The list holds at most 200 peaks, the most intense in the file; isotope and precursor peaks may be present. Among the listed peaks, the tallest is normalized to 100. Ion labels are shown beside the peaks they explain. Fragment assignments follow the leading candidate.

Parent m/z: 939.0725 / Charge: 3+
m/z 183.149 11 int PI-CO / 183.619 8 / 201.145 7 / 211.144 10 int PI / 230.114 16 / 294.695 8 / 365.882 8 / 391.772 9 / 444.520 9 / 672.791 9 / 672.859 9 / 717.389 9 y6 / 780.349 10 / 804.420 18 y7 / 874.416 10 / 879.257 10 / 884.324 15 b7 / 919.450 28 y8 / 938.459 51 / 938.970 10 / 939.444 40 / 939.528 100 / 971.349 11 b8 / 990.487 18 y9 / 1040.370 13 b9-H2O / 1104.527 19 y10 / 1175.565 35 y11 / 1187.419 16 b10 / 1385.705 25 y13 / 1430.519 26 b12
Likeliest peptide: HMQDEQDSSENEPIANADSVTNIDR
Probability: 90%
Modifications: none; Formula: C111H175N35O49S; Monoisotopic mass: 2814.1999 Da; Mass error: -1.5 ppm; Intensity explained: 45%; Cleavages seen: 10 of 24; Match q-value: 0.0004; Protein: Nucleoporin NUP145 (NUP145, P49687); Protein positions: 396-420; Organism: Saccharomyces cerevisiae; Observed mass: 2814.196 Da

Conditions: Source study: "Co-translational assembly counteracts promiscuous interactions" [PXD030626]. This one is from Saccharomyces cerevisiae. enzyme=trypsin. Spectra were acquired on Orbitrap Fusion Lumos. Fragment m/z values are singly charged equivalents where a charge could be assigned, and as recorded otherwise.